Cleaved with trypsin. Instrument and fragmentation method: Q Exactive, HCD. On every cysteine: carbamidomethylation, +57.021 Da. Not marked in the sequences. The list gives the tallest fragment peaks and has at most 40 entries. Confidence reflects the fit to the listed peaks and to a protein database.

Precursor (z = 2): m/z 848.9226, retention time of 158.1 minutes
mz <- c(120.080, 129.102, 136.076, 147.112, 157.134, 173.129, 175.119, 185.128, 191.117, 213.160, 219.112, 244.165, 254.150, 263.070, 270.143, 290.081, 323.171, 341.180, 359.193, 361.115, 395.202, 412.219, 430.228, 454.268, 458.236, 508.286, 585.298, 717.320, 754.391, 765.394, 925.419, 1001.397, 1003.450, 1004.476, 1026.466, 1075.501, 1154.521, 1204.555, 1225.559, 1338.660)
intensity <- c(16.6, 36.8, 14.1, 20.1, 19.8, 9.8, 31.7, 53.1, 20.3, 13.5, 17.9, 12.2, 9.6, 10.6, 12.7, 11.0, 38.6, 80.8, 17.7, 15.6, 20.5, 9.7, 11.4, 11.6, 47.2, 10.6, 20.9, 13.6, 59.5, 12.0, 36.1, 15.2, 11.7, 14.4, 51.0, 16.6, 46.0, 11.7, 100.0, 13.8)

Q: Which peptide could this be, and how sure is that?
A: LASSIAQTCQELGYR
Confidence: almost certain

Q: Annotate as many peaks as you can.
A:
1225.56	y10
341.18	b4-H2O
185.13	b2
1026.47	y8
1154.52	y9
925.42	y7
175.12	y1
395.20	y3
157.13	a2
359.19	b4
136.08	imm Y
1338.66	y11
244.17	a3
765.39	y6
454.27	b5-H2O
508.29	y4
254.15	b3-H2O